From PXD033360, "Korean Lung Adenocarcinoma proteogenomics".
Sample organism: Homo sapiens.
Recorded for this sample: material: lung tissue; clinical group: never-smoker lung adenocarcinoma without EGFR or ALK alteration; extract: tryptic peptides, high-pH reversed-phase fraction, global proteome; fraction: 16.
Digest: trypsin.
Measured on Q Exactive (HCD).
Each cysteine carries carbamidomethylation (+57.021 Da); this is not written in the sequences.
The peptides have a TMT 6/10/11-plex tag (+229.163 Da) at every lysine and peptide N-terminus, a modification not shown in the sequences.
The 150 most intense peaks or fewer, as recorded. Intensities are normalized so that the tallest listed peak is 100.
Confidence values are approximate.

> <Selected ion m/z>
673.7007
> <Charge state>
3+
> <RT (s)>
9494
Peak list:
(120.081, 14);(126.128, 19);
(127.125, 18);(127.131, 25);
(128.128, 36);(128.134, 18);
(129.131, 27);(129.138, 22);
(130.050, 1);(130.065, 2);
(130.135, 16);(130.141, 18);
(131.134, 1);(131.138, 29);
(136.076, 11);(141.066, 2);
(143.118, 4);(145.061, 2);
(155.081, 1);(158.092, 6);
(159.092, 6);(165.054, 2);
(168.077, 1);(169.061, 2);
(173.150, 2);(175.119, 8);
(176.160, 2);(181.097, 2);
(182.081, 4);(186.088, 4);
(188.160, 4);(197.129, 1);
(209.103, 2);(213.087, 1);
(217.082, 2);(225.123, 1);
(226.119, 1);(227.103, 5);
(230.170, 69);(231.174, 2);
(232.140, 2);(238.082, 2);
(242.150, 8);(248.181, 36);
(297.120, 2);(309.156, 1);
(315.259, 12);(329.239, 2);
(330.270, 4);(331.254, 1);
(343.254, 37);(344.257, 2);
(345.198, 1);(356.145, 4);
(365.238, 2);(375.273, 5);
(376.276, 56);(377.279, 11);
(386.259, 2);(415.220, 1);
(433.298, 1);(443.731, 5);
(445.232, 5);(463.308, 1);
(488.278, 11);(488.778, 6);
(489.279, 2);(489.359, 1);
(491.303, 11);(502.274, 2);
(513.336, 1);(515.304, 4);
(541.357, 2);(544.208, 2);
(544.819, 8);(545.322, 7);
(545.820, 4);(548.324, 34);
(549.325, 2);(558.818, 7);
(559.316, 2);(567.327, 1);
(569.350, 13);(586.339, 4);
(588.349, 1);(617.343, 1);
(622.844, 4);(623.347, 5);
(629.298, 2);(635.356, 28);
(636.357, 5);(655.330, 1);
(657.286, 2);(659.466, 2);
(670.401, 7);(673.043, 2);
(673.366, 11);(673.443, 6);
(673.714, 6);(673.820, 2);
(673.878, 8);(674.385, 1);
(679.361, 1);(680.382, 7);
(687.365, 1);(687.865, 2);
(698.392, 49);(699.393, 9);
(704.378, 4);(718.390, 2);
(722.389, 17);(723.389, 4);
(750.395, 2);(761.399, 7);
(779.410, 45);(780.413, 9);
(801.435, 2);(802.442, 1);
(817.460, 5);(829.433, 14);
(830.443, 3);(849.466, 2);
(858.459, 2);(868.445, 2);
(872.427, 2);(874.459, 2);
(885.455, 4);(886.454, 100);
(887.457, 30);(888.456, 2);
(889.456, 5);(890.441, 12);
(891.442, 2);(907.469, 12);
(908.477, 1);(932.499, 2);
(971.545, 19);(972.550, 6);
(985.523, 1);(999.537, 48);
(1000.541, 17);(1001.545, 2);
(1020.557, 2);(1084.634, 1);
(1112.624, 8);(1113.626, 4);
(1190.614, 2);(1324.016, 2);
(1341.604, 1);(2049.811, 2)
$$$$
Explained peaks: {"126.128": "reporter ion", "127.125": "reporter ion", "127.131": "reporter ion", "128.128": "reporter ion", "128.134": "reporter ion", "129.131": "reporter ion", "129.138": "reporter ion", "130.135": "reporter ion", "130.141": "reporter ion", "131.134": "reporter ion", "131.138": "reporter ion", "145.061": "int GS", "158.092": "int QG-CO", "186.088": "int QG", "227.103": "int PE", "230.170": "whole tag", "231.174": "whole tag iso1", "242.150": "int LQ", "315.259": "a1", "343.254": "b1", "344.257": "b1 iso1", "356.145": "int PEE", "376.276": "y1", "377.279": "y1 iso1", "445.232": "y7-H2O^2", "491.303": "y2", "541.357": "a3", "544.208": "int PEEMG", "548.324": "y3", "549.325": "y3 iso1", "567.327": "y9^2", "569.350": "b3", "617.343": "y4-H2O", "635.356": "y4", "636.357": "y4 iso1", "670.401": "a4", "680.382": "b4-H2O", "698.392": "b4", "699.393": "b4 iso1", "704.378": "y5-H2O", "722.389": "y5", "723.389": "y5 iso1", "761.399": "y6-H2O", "779.410": "y6", "780.413": "y6 iso1", "801.435": "a5", "802.442": "a5 iso1", "829.433": "b5", "830.443": "b5 iso1", "858.459": "a6", "868.445": "b6-H2O", "886.454": "b6", "887.457": "b6 iso1", "888.456": "b6 iso2", "889.456": "y7-H2O", "890.441": "y7-NH3", "891.442": "y7-NH3 iso1", "907.469": "y7", "908.477": "y7 iso1", "971.545": "a7", "972.550": "a7 iso1", "999.537": "b7", "1000.541": "b7 iso1", "1001.545": "b7 iso2", "1020.557": "y8", "1084.634": "a8", "1112.624": "b8", "1113.626": "b8 iso1"}
Best match: LPEEMGLLQGSSGDK
Confidence: 99%
Elemental formula: C81[13C]8H149N19[15N]2O29S; Intensity explained: 77%; Backbone bonds with an ion: 13 of 14; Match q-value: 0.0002; From protein: Cell surface glycoprotein MUC18 (MCAM, P43121); Precursor neutral mass: 2018.080 Da